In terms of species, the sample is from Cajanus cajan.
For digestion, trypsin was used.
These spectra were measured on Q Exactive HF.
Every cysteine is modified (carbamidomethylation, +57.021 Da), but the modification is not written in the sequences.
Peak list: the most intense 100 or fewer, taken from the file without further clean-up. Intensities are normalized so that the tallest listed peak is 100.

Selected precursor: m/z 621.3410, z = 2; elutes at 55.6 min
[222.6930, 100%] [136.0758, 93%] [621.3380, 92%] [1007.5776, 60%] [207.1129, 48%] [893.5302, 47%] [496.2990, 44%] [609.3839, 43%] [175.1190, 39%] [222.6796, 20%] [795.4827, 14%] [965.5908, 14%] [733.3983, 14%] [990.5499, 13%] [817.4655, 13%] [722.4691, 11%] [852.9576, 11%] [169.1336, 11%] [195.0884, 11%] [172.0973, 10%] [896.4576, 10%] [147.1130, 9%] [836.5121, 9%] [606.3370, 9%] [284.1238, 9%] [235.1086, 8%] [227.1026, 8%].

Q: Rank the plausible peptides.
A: AYNGNLIAHLR
Confidence: secure

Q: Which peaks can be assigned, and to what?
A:
| m/z | ion |
|---|---|
| 136.0758 | imm(Y) |
| 175.1190 | y1 |
| 207.1129 | a2 |
| 235.1086 | b2 |
| 496.2990 | y4 |
| 609.3839 | y5 |
| 621.3380 | p 2+ |
| 722.4691 | y6 |
| 836.5121 | y7 |
| 893.5302 | y8 |
| 990.5499 | y9-NH3 |
| 1007.5776 | y9 |

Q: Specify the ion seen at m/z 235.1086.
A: m/z 235.1086 is b2: the first 2 residues (AY), charge 1+.

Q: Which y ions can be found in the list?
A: y1, y4, y5, y6, y7, y8 and y9.